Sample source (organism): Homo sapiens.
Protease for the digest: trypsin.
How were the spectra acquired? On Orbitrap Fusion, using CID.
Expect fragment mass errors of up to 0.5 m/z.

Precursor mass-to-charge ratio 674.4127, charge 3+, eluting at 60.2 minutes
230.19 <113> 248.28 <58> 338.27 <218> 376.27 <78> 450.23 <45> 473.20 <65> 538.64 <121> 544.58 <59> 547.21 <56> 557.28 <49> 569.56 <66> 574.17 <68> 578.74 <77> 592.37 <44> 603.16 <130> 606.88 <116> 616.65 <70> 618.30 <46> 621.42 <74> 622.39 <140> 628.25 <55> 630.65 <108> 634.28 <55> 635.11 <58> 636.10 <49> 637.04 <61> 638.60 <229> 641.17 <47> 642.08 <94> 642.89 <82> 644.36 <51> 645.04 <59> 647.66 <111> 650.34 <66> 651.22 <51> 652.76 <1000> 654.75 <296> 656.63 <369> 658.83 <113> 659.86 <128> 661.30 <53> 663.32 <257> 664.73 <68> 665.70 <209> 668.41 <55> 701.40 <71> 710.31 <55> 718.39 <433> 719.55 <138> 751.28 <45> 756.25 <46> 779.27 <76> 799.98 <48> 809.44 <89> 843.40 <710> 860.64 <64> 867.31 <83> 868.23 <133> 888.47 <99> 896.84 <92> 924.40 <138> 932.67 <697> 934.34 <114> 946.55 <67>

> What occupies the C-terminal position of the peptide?
R (arginine).

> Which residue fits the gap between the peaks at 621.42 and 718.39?
The gap equals 96.97 and corresponds to proline (P), which has a residue mass of 97.05.

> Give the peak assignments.
y5: 621.42
y6: 718.39
y7^2: 538.64
y8^2: 606.88
y9^2: 656.63
y12^2: 868.23
b3: 547.21
b4: 710.31
b5: 809.44
b6: 946.55
b7^2: 652.76
b12^2: 924.40
y6 M+1: 719.55

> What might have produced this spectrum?
[TMT6plex]-GFIYVHK[TMT6plex]PPVHIR [99%]